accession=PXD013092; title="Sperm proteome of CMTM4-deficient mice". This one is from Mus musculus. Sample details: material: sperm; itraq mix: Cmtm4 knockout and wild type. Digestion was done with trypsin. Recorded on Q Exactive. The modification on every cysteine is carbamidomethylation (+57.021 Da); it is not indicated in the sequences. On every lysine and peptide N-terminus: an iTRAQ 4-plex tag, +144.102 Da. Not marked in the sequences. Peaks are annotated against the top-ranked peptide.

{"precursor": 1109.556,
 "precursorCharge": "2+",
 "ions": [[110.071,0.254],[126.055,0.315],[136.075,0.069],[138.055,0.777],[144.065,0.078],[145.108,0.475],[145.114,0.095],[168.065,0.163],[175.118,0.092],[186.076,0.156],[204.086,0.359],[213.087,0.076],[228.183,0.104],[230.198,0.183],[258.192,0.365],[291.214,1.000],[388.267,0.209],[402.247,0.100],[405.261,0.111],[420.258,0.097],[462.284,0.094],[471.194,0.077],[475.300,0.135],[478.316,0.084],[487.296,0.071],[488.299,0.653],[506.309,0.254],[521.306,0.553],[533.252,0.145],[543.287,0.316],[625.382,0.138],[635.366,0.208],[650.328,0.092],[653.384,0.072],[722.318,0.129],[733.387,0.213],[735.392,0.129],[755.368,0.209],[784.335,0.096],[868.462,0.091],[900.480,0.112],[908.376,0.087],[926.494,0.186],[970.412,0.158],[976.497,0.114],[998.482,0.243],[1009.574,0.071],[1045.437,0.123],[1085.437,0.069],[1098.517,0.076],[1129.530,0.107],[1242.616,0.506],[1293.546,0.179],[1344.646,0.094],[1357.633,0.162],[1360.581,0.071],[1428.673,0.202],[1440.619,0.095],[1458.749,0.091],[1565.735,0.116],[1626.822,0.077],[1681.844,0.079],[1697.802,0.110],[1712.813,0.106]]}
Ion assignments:
m/z 110.071: imm H
m/z 145.108: whole tag
m/z 230.198: a1
m/z 258.192: b1
m/z 291.214: y1
m/z 402.247: y2-H2O
m/z 405.261: b2
m/z 420.258: y2
m/z 478.316: a3
m/z 488.299: b3-H2O
m/z 506.309: b3
m/z 521.306: y3
m/z 533.252: internal FTFH
m/z 625.382: a4
m/z 635.366: b4-H2O
m/z 653.384: b4
m/z 755.368: y5
m/z 868.462: y6
m/z 976.497: b7
m/z 1129.530: y8
m/z 1242.616: y9
m/z 1357.633: y10
m/z 1428.673: y11
m/z 1565.735: y12
m/z 1697.802: b13
m/z 1712.813: y13
Best match: LFTFHADICTLPDTEK with a sodium ion in place of a proton (+21.982 Da) (unlocalised)
Probability: 90%
Next best: none
Species: Bos taurus